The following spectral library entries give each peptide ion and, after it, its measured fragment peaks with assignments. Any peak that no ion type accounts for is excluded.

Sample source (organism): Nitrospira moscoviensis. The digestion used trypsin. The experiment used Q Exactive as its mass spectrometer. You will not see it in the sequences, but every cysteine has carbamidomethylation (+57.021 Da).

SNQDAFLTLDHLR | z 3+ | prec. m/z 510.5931
- 120.080(100%) imm(F)
- 175.118(16%) y1
- 185.055(9%) b2-NH3
- 202.081(11%) b2
- 244.091(4%) QD internal
- 288.201(4%) y2
- 368.707(6%) y6-H2O^2+
- 377.712(6%) y6^2+
- 425.258(22%) y3
- 434.252(4%) y7^2+
- 540.286(17%) y4
- 653.373(13%) y5
- 754.418(28%) y6
- 867.502(10%) y7
Match probability: 99%

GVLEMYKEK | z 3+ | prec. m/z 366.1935
- 84.045(4%) imm(E-H2O)
- 84.081(15%) imm(K-NH3)
- 86.097(60%) imm(L/I)
- 102.055(5%) imm(E)
- 104.053(3%) imm(M)
- 129.102(100%) a2
- 130.086(7%) y1-NH3
- 136.075(8%) imm(Y)
- 147.112(9%) y1
- 157.096(9%) b2
- 215.138(21%) LE-CO internal
- 243.132(9%) LE internal
- 258.143(4%) y2-H2O
- 276.154(5%) y2
- 292.164(6%) YK internal
- 349.677(7%) y5^2+
- 404.248(6%) y3
- 405.194(4%) y6-H2O^2+
- 552.246(5%) EMYK internal
- 567.312(5%) y4
- 698.351(8%) y5
- 827.394(5%) y6
Match probability: 99%

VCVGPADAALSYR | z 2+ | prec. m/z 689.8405
- 127.086(4%) GP-CO internal
- 133.042(7%) imm(C(cam))
- 136.075(4%) imm(Y)
- 141.101(7%) PA-CO internal
- 155.081(6%) GP internal
- 169.096(14%) PA internal
- 175.118(17%) y1
- 226.117(5%) GPA internal
- 232.110(46%) a2
- 260.105(100%) b2
- 284.123(6%) PAD internal
- 317.126(11%) CVG internal
- 338.181(3%) y2
- 341.143(5%) GPAD internal
- 359.173(7%) b3
- 425.212(10%) y3
- 482.245(9%) y9^2+
- 538.295(7%) y4
- 609.332(10%) y5
- 680.370(42%) y6
- 795.394(16%) y7
- 866.433(9%) y8
- 963.484(43%) y9
- 1002.488(3%) y10-H2O
- 1003.475(4%) y10-NH3
- 1020.506(87%) y10
- 1119.573(50%) y11
Match probability: 99%

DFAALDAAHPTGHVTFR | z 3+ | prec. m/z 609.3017
- 175.118(14%) y1
- 209.102(5%) AH internal
- 235.106(100%) a2
- 263.101(38%) b2
- 300.155(7%) ALD internal
- 334.138(20%) b3
- 457.744(7%) y8^2+
- 517.270(5%) y9-H2O^2+
- 526.272(7%) y9^2+
- 597.310(6%) y11^2+
- 716.375(7%) y6
- 782.404(5%) y15^2+
- 817.434(16%) y7
- 914.479(74%) y8
- 1051.534(9%) y9
Match probability: 99%